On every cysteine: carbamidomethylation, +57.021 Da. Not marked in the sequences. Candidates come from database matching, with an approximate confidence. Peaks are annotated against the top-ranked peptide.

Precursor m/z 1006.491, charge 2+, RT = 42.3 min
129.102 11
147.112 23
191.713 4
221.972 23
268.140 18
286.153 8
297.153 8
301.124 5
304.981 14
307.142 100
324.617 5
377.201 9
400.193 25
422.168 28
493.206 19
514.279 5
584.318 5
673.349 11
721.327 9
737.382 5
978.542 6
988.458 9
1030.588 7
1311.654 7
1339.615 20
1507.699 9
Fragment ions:
147.112  y1 +K
377.201  y3 +TE
673.349  y6 +PAQ
268.140  b2 +(pyro)-QR
737.382  b7
978.542  b9 +LQ
129.102  y1-H2O
Best candidate: (pyro)-QRPLTASLQCNSPAQTEK
Certainty: 90%
Elemental formula: C83H138N26O30S
Backbone bonds with an ion: 6 of 17
Organism: Mus musculus
Precursor neutral mass: 2010.967 Da
Residues the ladder does not order: Q1-R2, P3-S7, L8-Q9, C10-S12, P13-Q15, T16-E17

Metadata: Source organism: Mus musculus. Sample conditions: material: male germ cells; fraction: fraction 3. The proteins had been digested by trypsin. The fragmentation method was HCD, and the measurements were made on Q Exactive HF.